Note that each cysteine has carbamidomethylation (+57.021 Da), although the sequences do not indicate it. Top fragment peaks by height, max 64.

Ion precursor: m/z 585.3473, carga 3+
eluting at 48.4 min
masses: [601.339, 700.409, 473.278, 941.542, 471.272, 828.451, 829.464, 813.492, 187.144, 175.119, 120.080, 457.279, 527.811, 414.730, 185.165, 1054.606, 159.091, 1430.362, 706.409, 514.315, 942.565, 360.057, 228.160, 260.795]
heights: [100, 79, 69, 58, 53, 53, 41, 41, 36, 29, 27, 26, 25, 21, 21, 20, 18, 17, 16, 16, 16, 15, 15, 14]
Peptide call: KRSEIVDILVQGLQR
Confidence: 90%
Mods: none
Formula: C76H136N24O23
Explained intensity: 66%
Cleavages seen: 6 of 14
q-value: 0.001
Observed mass: 1753.020 Da
Residues the ladder does not order: K1-D7, G12-Q14
Fragment matches: [(175.119, "y_1"), (414.730, "b_7 2+"), (471.272, "b_8 2+"), (473.278, "y_4"), (527.811, "b_9 2+"), (601.339, "y_5"), (700.409, "y_6"), (813.492, "y_7"), (828.451, "b_7"), (941.542, "b_8"), (1054.606, "b_9")]

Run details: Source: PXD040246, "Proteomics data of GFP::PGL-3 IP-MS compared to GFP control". Material from Caenorhabditis elegans was analysed. Experimental condition: material: embryos; treatment: heat stress (26 °C); extract: GFP-Trap immunoprecipitation. Proteins were cut into peptides with trypsin. Instrument: Orbitrap Exploris 480 (fragmentation by HCD).